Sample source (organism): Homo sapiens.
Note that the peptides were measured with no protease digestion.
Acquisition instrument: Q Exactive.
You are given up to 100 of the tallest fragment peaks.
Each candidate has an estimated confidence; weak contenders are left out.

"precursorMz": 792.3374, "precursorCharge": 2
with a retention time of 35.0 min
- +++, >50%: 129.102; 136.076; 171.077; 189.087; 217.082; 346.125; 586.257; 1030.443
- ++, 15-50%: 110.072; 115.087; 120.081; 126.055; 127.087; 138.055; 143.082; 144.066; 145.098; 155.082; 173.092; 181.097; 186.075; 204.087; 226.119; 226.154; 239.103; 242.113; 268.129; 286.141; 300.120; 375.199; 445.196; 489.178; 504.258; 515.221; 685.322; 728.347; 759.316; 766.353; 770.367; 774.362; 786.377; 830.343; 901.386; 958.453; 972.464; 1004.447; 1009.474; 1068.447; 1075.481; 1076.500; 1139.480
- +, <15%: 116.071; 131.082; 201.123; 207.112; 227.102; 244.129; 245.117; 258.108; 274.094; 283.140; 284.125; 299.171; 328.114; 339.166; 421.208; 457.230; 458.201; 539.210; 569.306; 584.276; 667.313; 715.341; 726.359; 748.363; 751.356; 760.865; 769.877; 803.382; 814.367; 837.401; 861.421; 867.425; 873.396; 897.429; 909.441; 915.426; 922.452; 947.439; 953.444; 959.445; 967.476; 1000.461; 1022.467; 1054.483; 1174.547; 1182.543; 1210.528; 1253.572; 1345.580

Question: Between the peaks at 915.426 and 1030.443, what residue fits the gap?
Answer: The residue matching the gap of 115.017 is aspartate (D), residue mass 115.027.

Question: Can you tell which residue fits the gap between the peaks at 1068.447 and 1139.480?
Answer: The gap comes to 71.033. The residue that fits is alanine (A), residue mass 71.037.

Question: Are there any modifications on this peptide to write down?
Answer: Yes, this peptide has oxidation on M12.

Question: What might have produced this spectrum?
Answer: SEEVAGGREDPM(ox)AYG
Confidence: firm

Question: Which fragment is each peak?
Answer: imm(Y) (136.08) | a2 (189.09) | b2 (217.08) | y2 (239.10) | b3-H2O (328.11) | b3 (346.13) | b4 (445.20) | GRED internal (458.20) | b8 (786.38) | b9 (915.43) | y10-CH4SO (1004.45) | b10 (1030.44) | y10 (1068.45) | y11-CH4SO (1075.48) | y11 (1139.48) | y12-CH4SO (1174.55) | b13 (1345.58)

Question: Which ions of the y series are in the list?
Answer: y2, y10 and y11.

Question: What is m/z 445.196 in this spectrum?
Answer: At m/z 445.196 the ion is b4, which denotes the first 4 residues (SEEV), charge 1+.